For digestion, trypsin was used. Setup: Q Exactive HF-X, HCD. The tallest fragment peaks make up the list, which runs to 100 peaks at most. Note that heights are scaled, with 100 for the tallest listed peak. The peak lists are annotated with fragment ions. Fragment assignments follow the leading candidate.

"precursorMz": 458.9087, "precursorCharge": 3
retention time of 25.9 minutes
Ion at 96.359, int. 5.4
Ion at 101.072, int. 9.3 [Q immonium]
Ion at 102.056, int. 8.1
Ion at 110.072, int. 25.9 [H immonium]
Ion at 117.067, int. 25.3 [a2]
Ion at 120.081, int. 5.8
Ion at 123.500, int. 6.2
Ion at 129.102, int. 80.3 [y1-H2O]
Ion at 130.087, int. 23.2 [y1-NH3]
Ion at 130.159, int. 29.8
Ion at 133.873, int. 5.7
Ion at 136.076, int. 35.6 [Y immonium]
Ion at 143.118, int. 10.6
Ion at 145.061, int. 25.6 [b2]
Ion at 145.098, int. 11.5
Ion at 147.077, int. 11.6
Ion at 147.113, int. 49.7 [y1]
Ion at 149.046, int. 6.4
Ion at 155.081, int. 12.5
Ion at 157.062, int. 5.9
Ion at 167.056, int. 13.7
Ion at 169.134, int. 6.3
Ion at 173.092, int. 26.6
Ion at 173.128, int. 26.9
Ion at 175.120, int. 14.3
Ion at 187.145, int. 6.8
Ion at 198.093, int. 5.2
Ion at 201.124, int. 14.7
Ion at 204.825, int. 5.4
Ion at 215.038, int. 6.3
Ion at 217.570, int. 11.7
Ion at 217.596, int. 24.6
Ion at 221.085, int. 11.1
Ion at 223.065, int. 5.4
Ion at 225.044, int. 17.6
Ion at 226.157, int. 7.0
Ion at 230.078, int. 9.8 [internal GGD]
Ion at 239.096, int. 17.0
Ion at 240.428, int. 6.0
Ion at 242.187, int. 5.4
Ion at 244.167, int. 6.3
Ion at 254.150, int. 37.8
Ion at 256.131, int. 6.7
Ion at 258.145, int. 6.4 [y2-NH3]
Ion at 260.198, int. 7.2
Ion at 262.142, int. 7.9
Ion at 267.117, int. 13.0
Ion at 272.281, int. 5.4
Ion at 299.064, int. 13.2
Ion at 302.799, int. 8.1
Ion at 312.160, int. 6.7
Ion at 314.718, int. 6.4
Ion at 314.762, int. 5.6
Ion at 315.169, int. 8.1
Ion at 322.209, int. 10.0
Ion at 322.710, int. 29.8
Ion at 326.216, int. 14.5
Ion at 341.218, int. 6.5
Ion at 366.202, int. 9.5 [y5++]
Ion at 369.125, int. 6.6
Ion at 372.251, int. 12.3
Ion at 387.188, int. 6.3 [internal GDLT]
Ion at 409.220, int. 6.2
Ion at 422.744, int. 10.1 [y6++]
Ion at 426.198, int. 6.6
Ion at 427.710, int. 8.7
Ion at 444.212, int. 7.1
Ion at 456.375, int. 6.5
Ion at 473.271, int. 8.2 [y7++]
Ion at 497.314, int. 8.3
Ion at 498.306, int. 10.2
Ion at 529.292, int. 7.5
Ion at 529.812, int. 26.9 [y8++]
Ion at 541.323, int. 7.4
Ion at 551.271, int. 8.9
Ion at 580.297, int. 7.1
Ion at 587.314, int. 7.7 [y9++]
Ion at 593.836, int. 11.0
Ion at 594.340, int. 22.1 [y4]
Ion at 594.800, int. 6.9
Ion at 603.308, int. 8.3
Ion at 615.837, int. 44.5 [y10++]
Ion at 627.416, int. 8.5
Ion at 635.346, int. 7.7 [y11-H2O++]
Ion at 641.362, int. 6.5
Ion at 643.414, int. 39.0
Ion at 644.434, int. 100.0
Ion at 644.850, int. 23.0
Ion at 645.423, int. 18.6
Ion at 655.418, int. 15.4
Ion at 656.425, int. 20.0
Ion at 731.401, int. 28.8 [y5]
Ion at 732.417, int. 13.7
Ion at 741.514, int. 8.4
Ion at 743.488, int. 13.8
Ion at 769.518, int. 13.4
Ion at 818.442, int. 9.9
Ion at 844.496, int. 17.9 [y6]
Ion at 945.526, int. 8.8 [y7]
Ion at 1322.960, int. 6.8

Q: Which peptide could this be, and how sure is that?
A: SGGDLTLHYRQK (confidence 99%)